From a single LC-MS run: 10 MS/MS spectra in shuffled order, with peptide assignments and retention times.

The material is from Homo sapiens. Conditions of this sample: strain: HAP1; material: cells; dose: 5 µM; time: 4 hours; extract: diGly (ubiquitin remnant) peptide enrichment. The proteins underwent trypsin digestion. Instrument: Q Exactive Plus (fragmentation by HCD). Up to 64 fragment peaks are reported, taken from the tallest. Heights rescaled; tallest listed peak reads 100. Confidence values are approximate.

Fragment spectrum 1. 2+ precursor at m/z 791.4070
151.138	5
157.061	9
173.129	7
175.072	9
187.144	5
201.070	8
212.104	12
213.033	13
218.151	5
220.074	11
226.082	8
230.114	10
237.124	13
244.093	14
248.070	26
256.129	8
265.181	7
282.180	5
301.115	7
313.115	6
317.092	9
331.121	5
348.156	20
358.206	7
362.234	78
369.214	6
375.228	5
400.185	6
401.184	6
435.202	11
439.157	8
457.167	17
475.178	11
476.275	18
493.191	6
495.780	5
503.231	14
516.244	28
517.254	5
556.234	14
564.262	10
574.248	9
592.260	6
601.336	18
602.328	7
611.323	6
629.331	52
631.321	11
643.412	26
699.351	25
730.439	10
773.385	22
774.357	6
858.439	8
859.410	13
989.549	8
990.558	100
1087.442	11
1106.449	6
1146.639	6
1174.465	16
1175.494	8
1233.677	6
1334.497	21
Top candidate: SSSSSGVPYSPAIPNK[+4.0251]
Est. probability: 99%
Ions assigned: y1 at 151.138 | b2-H2O at 157.061 | b2 at 175.072 | b3-H2O at 244.093 | internal SPA at 256.129 | y2 at 265.181 | internal PAI at 282.180 | b4-H2O at 331.121 | internal PYS at 348.156 | y3 at 362.234 | internal SPAI at 369.214 | b6-H2O at 475.178 | b6 at 493.191 | y9 2+ at 495.780 | internal PYSPA at 516.244 | a7 at 564.262 | b7-H2O at 574.248 | b7 at 592.260 | internal PYSPAI at 629.331 | y6 at 643.412 | y7 at 730.439 | y9 at 990.558 | y11 at 1146.639 | y12 at 1233.677
RT: 42.2 min

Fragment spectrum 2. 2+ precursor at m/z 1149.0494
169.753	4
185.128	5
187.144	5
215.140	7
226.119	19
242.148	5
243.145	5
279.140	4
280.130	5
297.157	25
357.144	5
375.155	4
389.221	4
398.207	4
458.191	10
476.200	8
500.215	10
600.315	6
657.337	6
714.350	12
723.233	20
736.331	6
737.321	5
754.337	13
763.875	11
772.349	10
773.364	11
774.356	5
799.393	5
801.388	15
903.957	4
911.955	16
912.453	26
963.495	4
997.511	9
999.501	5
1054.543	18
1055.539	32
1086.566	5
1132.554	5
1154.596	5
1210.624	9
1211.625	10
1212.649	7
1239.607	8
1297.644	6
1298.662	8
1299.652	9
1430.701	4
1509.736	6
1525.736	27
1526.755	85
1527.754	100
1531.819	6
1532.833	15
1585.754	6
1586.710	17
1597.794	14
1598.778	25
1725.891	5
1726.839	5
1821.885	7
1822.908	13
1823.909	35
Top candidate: TGSETPQAPMSGVGPVSGGPGGFGR[+10.0083]
Est. probability: 99%
Ions assigned: y1 at 185.128 | y2 at 242.148 | internal PQA at 297.157 | b4-H2O at 357.144 | b4 at 375.155 | y3 at 389.221 | internal TPQA at 398.207 | b5-H2O at 458.191 | b5 at 476.200 | y6 at 600.315 | y7 at 657.337 | y8 at 714.350 | b8-H2O at 754.337 | b8 at 772.349 | y9 at 801.388 | y11 at 997.511 | y12 at 1054.543 | y14 at 1210.624 | y14 M+1 at 1211.625 | y15 at 1297.644 | y17 at 1525.736 | y20 at 1821.885
RT: 53.7 min

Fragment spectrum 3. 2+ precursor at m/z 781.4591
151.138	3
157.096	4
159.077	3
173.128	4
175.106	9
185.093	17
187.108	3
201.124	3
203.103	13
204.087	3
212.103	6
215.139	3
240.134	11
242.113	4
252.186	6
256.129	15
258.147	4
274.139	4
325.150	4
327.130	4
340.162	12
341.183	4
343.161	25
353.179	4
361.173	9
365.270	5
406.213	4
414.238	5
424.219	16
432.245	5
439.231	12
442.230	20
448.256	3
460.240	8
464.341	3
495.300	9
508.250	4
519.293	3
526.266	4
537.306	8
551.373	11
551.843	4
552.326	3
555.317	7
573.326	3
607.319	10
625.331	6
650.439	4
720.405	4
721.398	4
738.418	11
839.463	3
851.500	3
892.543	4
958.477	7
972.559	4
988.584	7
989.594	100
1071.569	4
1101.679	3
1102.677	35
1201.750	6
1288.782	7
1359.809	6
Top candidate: TTASVLPNQVSVITK[+4.0251]
Est. probability: 99%
Ions assigned: y1 at 151.138 | internal AS at 159.077 | a2 at 175.106 | b2-H2O at 185.093 | internal SV at 187.108 | b2 at 203.103 | internal PN at 212.103 | internal IT at 215.139 | internal ASV-H2O at 240.134 | y2 at 252.186 | b3-H2O at 256.129 | internal ASV at 258.147 | b3 at 274.139 | internal PNQ at 340.162 | b4-H2O at 343.161 | b4 at 361.173 | y3 at 365.270 | internal QVSV at 414.238 | a5 at 432.245 | internal PNQV at 439.231 | b5-H2O at 442.230 | b5 at 460.240 | y4 at 464.341 | y9 2+ at 495.300 | internal PNQVS at 526.266 | y5 at 551.373 | y10 2+ at 551.843 | b6-H2O at 555.317 | b6 at 573.326 | internal PNQVSV at 625.331 | y6 at 650.439 | y8 at 892.543 | y9-NH3 at 972.559 | y9 at 989.594 | y10 at 1102.677 | y11 at 1201.750 | y12 at 1288.782 | y13 at 1359.809
RT: 53.9 min

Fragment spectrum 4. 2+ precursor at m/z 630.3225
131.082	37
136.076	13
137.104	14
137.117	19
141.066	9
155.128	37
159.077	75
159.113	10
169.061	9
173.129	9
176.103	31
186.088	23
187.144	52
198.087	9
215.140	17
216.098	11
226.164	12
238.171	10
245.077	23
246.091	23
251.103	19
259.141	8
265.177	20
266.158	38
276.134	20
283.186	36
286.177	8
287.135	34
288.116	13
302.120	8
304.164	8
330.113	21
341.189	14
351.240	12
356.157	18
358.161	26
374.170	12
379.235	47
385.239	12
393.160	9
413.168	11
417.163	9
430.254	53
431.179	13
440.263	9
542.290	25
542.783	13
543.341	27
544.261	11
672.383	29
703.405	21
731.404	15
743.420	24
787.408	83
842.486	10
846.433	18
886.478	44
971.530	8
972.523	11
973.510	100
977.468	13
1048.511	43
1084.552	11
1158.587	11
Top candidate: TGQSVDELFQK[+8.0142]
Est. probability: 99%
Ions assigned: a2 at 131.082 | y1-H2O at 137.117 | b2-H2O at 141.066 | y1 at 155.128 | b2 at 159.077 | internal GQ at 186.088 | internal QS-H2O at 198.087 | internal QS at 216.098 | internal DE at 245.077 | a3 at 259.141 | y2-H2O at 265.177 | y2-NH3 at 266.158 | internal FQ at 276.134 | y2 at 283.186 | b3 at 287.135 | b4-H2O at 356.157 | internal DEL at 358.161 | b4 at 374.170 | y3 at 430.254 | internal SVDE at 431.179 | y9-H2O 2+ at 542.290 | y4 at 543.341 | y5 at 672.383 | y6 at 787.408 | y7 at 886.478 | y8 at 973.510 | b9 at 977.468 | y9-NH3 at 1084.552 | y10 at 1158.587
RT: 47.1 min

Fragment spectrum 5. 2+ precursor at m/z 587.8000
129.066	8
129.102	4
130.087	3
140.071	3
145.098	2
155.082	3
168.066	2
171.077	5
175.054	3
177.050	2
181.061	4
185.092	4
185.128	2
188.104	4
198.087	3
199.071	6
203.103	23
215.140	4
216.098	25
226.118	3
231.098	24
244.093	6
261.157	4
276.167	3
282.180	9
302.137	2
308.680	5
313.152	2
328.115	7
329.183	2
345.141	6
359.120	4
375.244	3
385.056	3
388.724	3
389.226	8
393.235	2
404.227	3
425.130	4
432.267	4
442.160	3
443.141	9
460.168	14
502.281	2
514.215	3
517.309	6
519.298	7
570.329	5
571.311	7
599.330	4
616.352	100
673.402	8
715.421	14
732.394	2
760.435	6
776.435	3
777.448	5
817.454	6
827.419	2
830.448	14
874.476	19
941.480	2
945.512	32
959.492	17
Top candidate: TNEDVPSGPPR[+6.0201]
Est. probability: 90%
Ions assigned: internal GP at 155.082 | internal PS at 185.092 | a2 at 188.104 | b2-H2O at 198.087 | b2-NH3 at 199.071 | b2 at 216.098 | internal NE at 244.093 | y6 2+ at 308.680 | b3-NH3 at 328.115 | b3 at 345.141 | internal NED at 359.120 | y3 at 375.244 | y4 at 432.267 | b4-H2O at 442.160 | b4-NH3 at 443.141 | b4 at 460.168 | y5 at 519.298 | y6-NH3 at 599.330 | y6 at 616.352 | y7 at 715.421 | y8 at 830.448 | y9-H2O at 941.480 | y9 at 959.492
RT: 27.5 min

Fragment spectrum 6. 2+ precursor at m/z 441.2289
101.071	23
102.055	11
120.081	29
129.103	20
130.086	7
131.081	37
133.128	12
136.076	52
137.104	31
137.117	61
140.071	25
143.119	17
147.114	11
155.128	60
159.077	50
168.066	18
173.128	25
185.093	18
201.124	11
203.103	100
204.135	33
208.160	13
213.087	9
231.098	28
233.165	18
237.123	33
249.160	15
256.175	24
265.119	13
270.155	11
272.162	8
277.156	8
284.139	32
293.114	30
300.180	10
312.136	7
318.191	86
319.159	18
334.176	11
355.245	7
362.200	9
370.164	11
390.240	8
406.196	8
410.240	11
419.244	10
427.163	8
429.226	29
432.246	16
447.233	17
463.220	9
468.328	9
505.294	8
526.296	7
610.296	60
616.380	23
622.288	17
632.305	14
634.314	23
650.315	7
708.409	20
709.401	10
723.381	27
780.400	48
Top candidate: TGLYEYK[+8.0142]
Est. probability: 99%
Ions assigned: Imm-E at 102.055 | a2 at 131.081 | Imm-Y at 136.076 | y1-H2O at 137.117 | y1 at 155.128 | b2 at 159.077 | b3 at 272.162 | y2-H2O at 300.180 | y2 at 318.191 | internal GLY at 334.176 | internal LYE at 406.196 | y3-H2O at 429.226 | y3 at 447.233 | internal GLYE at 463.220 | y4 at 610.296 | y5 at 723.381 | y6 at 780.400
RT: 32.7 min

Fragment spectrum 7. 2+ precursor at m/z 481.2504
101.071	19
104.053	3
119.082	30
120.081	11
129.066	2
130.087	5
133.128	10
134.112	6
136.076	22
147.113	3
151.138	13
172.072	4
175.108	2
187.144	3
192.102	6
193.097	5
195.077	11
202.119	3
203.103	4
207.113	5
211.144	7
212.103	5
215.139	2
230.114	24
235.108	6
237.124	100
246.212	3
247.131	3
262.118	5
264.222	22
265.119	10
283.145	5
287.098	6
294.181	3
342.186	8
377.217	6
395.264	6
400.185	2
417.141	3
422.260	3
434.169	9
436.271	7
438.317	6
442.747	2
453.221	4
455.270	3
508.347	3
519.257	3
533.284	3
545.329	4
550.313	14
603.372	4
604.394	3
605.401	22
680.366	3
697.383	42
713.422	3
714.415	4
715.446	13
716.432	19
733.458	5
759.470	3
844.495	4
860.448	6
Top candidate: TYFNGDLK[+4.0251]
Est. probability: 99%
Ions assigned: Imm-F at 120.081 | y1-H2O at 133.128 | y1-NH3 at 134.112 | Imm-Y at 136.076 | y1 at 151.138 | internal NG at 172.072 | a2 at 237.124 | y2-H2O at 246.212 | internal FN at 262.118 | y2 at 264.222 | b2 at 265.119 | internal NGD at 287.098 | internal NGDL at 400.185 | internal FNGD at 434.169 | y4 at 436.271 | y5-NH3 at 533.284 | y5 at 550.313 | y6 at 697.383 | y7 at 860.448
RT: 38.5 min

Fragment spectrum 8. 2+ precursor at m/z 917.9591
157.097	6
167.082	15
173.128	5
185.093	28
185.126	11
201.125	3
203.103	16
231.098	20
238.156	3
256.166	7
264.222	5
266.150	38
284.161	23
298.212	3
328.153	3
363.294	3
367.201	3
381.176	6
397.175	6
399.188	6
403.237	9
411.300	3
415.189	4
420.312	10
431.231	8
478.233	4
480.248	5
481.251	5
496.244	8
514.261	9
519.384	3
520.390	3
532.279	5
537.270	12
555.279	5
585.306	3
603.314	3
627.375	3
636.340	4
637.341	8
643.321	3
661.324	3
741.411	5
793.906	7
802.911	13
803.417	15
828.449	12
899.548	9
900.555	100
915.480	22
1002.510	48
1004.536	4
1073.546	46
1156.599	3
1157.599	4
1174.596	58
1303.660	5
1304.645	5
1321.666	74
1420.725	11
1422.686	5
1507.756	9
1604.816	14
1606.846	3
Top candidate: TEPSVFTASSSNSELIR[+10.0083]
Est. probability: 99%
Ions assigned: internal PS-CO at 157.097 | internal PS-H2O at 167.082 | internal PS at 185.093 | y1 at 185.126 | a2 at 203.103 | b2 at 231.098 | internal PSV-H2O at 266.150 | internal PSV at 284.161 | y2 at 298.212 | b3 at 328.153 | b4-H2O at 397.175 | y3 at 411.300 | b4 at 415.189 | internal PSVF at 431.231 | b5-H2O at 496.244 | b5 at 514.261 | internal PSVFT at 532.279 | y10 2+ at 537.270 | internal PSVFTA at 603.314 | y5 at 627.375 | b6-H2O at 643.321 | b6 at 661.324 | y6 at 741.411 | y15-H2O 2+ at 793.906 | y15 2+ at 802.911 | y15 2+ M+1 at 803.417 | y7 at 828.449 | y8 at 915.480 | y9 at 1002.510 | y10 at 1073.546 | y11-H2O at 1156.599 | y11-H2O M+1 at 1157.599 | y11 at 1174.596 | y12-H2O at 1303.660 | y12-NH3 at 1304.645 | y12 at 1321.666 | y13 at 1420.725 | y14 at 1507.756 | y15 at 1604.816
RT: 53.8 min

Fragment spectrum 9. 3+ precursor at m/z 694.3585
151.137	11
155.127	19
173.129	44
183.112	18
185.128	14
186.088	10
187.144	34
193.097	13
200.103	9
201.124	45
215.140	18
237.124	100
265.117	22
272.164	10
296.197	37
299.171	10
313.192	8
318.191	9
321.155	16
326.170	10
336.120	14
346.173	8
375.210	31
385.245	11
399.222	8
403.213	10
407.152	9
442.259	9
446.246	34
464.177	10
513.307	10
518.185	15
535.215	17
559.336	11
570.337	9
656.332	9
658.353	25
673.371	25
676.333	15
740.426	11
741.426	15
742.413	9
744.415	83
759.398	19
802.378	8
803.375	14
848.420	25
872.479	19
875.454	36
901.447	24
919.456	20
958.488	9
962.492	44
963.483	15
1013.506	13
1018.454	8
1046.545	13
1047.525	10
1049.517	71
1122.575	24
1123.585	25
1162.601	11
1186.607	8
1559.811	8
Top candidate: VTIAQGYDALSSMANIAGYK[+8.0142]
Est. probability: 99%
Ions assigned: y1 at 155.127 | a2 at 173.129 | b2-H2O at 183.112 | internal IA at 185.128 | internal QG at 186.088 | internal TI-CO at 187.144 | internal AQ at 200.103 | b2 at 201.124 | internal TI at 215.140 | b3-H2O at 296.197 | internal ANI at 299.171 | y2 at 318.191 | internal GYD at 336.120 | y3 at 375.210 | b4 at 385.245 | y4 at 446.246 | internal QGYD at 464.177 | b5 at 513.307 | y5 at 559.336 | y6 at 673.371 | y7 at 744.415 | b8 at 848.420 | y8 at 875.454 | b9-H2O at 901.447 | b9 at 919.456 | y9 at 962.492 | y10 at 1049.517 | y11 at 1162.601
RT: 76.4 min

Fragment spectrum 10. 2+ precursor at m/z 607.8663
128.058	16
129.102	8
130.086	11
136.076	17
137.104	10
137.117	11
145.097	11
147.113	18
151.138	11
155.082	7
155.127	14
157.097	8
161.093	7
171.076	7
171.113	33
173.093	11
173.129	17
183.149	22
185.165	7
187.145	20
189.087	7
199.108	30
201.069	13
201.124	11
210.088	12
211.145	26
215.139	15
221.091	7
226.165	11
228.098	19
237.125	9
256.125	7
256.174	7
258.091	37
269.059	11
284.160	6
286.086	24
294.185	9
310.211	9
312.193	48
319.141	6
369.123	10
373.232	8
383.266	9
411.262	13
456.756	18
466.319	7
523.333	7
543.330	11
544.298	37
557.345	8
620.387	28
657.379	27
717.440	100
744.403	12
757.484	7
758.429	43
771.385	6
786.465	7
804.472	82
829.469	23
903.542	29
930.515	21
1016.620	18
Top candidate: TPLVSPPGPLTK[+8.0142]
Est. probability: 99%
Ions assigned: y1-H2O at 137.117 | y1 at 155.127 | a2 at 171.113 | b2 at 199.108 | y2 at 256.174 | internal VSP at 284.160 | b3-H2O at 294.185 | internal PLV at 310.211 | b3 at 312.193 | a4 at 383.266 | b4 at 411.262 | y5 at 523.333 | y11 2+ at 557.345 | y6 at 620.387 | y7 at 717.440 | y8-H2O at 786.465 | y8 at 804.472 | y9 at 903.542 | y10 at 1016.620
RT: 49.6 min